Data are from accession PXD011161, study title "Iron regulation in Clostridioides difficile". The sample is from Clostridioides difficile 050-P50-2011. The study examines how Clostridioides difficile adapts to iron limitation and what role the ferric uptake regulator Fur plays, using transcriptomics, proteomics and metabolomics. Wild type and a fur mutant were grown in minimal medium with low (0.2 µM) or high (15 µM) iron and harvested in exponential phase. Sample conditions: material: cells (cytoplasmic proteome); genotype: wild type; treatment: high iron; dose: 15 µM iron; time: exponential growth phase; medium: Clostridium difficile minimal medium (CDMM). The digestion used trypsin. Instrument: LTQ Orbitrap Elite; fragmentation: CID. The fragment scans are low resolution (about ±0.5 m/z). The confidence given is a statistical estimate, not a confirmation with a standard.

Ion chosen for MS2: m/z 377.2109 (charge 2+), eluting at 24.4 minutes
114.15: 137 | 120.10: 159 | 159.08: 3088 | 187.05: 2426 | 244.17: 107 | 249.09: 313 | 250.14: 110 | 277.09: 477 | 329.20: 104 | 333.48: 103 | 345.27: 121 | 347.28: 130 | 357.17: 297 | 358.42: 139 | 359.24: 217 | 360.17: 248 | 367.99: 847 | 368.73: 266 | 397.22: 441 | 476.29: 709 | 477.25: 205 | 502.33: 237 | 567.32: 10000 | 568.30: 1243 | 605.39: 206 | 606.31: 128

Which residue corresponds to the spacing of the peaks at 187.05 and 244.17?
The residue mass of glycine (G) is 57.02, which matches the gap of 57.12.

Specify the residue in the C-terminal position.
K, that is, lysine.

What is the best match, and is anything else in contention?
SVGIYSK [high]

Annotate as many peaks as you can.
a2 at 159.08; b2 at 187.05; b3 at 244.17; b4 at 357.17; precursor-H2O²⁺ at 367.99; y3 at 397.22; b5-H2O at 502.33; y5 at 567.32; y5 M+1 at 568.30

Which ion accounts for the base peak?
m/z 567.32 represents y5, namely the last 5 residues (GIYSK), charge 1+.

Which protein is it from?
Pyruvate carboxylase (pycA, A0AAX3H520), residues 31 to 37 (shared; other genes: 1).

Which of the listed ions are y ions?
y3 and y5.

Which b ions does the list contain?
b2, b3 and b4.